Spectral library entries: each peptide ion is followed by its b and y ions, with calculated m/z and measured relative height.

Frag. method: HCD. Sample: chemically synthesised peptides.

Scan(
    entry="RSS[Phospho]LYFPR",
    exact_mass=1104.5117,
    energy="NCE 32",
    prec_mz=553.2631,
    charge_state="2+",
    x=[834.355, 695.388, 687.286, 582.303, 524.223, 419.240, 411.139, 272.172, 244.140, 175.119],
    y=[0.340, 0.990, 0.350, 0.430, 0.040, 0.560, 0.080, 1.000, 0.370, 0.650],
    label=["b6", "y5", "b5", "y4", "b4", "y3", "b3", "y2", "b2", "y1"]
)

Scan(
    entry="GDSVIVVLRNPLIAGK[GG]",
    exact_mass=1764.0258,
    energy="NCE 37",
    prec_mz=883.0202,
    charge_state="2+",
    x=[1504.885, 1447.863, 1406.884, 1376.826, 1293.800, 1263.742, 1194.732, 1150.658, 1095.663, 1053.605, 982.579, 939.562, 826.478, 783.461, 712.435, 670.377, 571.309, 527.306, 502.298, 472.240, 470.285, 389.214, 359.156, 318.177, 261.156, 260.088, 173.056],
    y=[0.080, 0.150, 0.340, 0.220, 0.600, 0.240, 0.510, 0.030, 0.350, 0.300, 0.220, 0.200, 0.020, 0.020, 0.110, 0.070, 0.140, 0.020, 0.110, 0.180, 0.020, 0.540, 0.350, 0.870, 1.000, 0.400, 0.070],
    label=["b15", "b14", "y12", "b13", "y11", "b12", "y10", "b11", "y9", "b10", "y8", "b9", "y7", "b8", "y6", "b7", "b6", "b10++", "y4", "b5", "b9++", "y3", "b4", "y2", "y1", "b3", "b2"]
)

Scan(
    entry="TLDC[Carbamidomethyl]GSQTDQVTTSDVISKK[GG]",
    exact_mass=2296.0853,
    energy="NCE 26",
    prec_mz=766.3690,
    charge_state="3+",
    x=[1609.665, 1535.791, 1434.743, 1319.717, 1306.558, 1205.510, 1191.658, 1106.442, 1092.589, 1041.984, 991.542, 984.471, 978.383, 904.455, 890.494, 875.945, 863.356, 832.429, 803.462, 768.399, 762.309, 717.875, 688.435, 660.362, 634.250, 596.333, 589.367, 547.218, 546.798, 496.275, 490.197, 476.283, 445.751, 389.251, 344.721, 330.166, 261.156, 215.139],
    y=[0.040, 0.040, 0.050, 0.060, 0.080, 0.270, 0.190, 0.410, 1.000, 1.000, 0.610, 0.290, 0.200, 0.280, 0.740, 0.120, 0.140, 0.090, 0.500, 0.070, 0.190, 0.020, 0.340, 0.040, 0.070, 0.030, 0.810, 0.070, 0.160, 0.090, 0.140, 0.770, 0.030, 0.240, 0.020, 0.280, 0.240, 0.490],
    label=["b15", "y13", "y12", "y11", "b12", "b11", "y10", "b10", "y9", "y18++", "y8", "y17++", "b9", "y16++", "y7", "y15++", "b8", "y14++", "y6", "y13++", "b7", "y12++", "y5", "y11++", "b6", "y10++", "y4", "b5", "y9++", "y8++", "b4", "y3", "y7++", "y2", "y5++", "b3", "y1", "b2"]
)

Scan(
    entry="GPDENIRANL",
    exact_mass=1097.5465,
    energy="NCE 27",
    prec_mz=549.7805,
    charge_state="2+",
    x=[967.459, 944.480, 853.416, 829.453, 782.379, 700.410, 626.278, 586.367, 521.270, 513.194, 484.233, 473.283, 472.743, 427.212, 399.151, 391.693, 317.182, 270.108, 246.145, 155.081, 132.102],
    y=[0.130, 1.000, 0.210, 0.570, 0.180, 0.780, 0.090, 0.460, 0.590, 0.080, 0.300, 0.710, 0.010, 0.050, 0.250, 0.030, 0.060, 0.520, 0.120, 0.330, 0.100],
    label=["b9", "y8", "b8", "y7", "b7", "y6", "b6", "y5", "y9++", "b5", "b9++", "y4", "y8++", "b8++", "b4", "b7++", "y3", "b3", "y2", "b2", "y1"]
)